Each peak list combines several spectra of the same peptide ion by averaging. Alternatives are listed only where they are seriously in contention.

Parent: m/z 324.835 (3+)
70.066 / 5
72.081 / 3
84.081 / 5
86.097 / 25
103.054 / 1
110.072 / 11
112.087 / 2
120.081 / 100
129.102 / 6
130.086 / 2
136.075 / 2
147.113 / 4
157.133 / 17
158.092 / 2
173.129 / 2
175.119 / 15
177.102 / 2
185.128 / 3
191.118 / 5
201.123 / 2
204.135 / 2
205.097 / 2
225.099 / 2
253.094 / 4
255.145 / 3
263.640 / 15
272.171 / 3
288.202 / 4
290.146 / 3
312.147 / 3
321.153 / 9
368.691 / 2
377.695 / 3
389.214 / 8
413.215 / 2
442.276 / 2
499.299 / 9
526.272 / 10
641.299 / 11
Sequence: FAIDHVDR
Est. probability: 0.99
Chemical formula: C43H65N13O13
Source protein: Putative 2-dehydro-3-deoxy-D-gluconate aldolase YagE (yagE, P75682)
Species: Escherichia coli
Order not fixed by the main ion series: none
Identified fragments:
immonium V 72.081
immonium L/I 86.097
immonium H 110.072
immonium R-NH3 112.087
immonium F 120.081
internal AI-CO 157.133
y1-NH3 158.092
y1 175.119
internal AI 185.128
a2 191.118
internal DH-CO 225.099
internal DH 253.094
y4++ 263.640
y2 290.146
y5-H2O++ 312.147
y5++ 321.153
y6-H2O++ 368.691
y6++ 377.695
y3 389.214
y7++ 413.215
y4 526.272
y5 641.299

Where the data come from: The origin of the sample is Escherichia coli. Fragmentation by HCD.